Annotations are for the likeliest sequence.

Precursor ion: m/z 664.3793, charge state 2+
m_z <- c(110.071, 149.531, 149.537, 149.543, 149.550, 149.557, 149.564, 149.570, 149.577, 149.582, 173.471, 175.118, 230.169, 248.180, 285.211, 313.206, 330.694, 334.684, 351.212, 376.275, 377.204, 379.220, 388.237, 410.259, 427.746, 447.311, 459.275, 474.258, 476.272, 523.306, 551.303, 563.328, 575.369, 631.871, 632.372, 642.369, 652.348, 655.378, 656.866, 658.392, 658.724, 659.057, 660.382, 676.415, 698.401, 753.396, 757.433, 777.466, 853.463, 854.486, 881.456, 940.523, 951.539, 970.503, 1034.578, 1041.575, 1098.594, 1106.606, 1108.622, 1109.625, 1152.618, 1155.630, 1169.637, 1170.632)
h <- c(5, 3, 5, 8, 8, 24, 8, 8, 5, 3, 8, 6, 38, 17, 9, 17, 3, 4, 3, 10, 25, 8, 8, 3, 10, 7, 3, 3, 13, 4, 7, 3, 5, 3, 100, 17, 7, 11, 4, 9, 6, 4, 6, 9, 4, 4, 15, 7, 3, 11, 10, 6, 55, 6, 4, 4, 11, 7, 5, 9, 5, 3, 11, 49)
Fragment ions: 376.275 = y1 +K(+229.16) | 447.311 = y2 +A | 575.369 = y3 +Q | 676.415 = y4 +T | 777.466 = y5 +T | 940.523 = y6 +Y | 1041.575 = y7 +T | 388.237 = b2 +(+229.16)-GT | 551.303 = b3 +Y | 652.348 = b4 +T | 753.396 = b5 +T | 881.456 = b6 +Q | 523.306 = a3 | 853.463 = a6 | 655.378 = precursor-H2O++ | 230.169 = cleaved tag
Leading candidate: (+229.16)-GTYTTQAK(+229.16)
Confidence: probable, 90%
Lower-ranked matches: nothing close
Chemical formula: C53[13C]8H100N12[15N]2O18
Mass error: -8.2 ppm
Matched intensity: 20%
Backbone bonds with an ion: 7 of 7
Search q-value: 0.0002

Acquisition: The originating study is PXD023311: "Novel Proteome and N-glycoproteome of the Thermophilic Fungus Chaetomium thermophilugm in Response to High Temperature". Sample origin: Thermochaetoides thermophila. Mycelium ground in liquid nitrogen, phenol extraction, trypsin digestion, TMT-10plex labelling, high-pH reversed-phase fractionation; HILIC glycopeptide enrichment with PNGase F deglycosylation; nanoLC-MS/MS data-dependent acquisition on Orbitrap. Sample conditions: strain: CGMCC 3.17990; material: mycelium; medium: CCM medium; time: 3 days growth; temperature: 30, 50 and 55 °C mixed in one TMT set; fraction: 10. Proteins were digested with trypsin. Note that the data were acquired on Q Exactive Plus with HCD fragmentation.